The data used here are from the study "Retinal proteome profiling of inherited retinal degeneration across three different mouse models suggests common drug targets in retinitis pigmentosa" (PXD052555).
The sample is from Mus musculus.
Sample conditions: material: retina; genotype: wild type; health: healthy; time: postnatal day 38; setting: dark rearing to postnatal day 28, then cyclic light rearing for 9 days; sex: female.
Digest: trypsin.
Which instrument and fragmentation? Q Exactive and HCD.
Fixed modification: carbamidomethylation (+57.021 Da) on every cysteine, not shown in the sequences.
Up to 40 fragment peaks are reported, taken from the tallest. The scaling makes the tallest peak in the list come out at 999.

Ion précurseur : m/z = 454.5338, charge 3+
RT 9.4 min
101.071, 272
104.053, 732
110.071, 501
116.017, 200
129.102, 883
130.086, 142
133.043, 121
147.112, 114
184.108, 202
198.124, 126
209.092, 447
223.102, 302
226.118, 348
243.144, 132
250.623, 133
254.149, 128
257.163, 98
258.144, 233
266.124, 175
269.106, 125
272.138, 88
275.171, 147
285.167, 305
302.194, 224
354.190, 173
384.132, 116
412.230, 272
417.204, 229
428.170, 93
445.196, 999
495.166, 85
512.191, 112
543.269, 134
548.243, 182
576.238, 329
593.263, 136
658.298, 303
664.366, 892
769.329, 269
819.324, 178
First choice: RQCMQDMHQK (firm)
Molecular formula: C52H88N20O17S3; Theoretical neutral mass: 1360.5798 Da; Precursor error: -0.2 ppm; Explained intensity: 70%; Cleavages seen: 8 of 9; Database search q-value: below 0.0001; Source protein: Phosducin (Pdc, Q9QW08); Position in protein: 93-102; Taxon: Mus musculus; Residues the ladder does not order: R1-Q2
Assigned peaks: Imm-Q (101.071), Imm-M (104.053), Imm-H (110.071), y1-H2O (129.102), y1-NH3 (130.086), Imm-C(cam) (133.043), y1 (147.112), b3++ (223.102), y2-H2O (257.163), y2-NH3 (258.144), int. HQ (266.124), int. MH (269.106), y4++ (272.138), y2 (275.171), b2 (285.167), int. DMH (384.132), y3 (412.230), a3 (417.204), b3-NH3 (428.170), b3 (445.196), int. QDMH (512.191), y4 (543.269), a4 (548.243), b4 (576.238), y5 (658.298), y6-NH3 (769.329), b6 (819.324)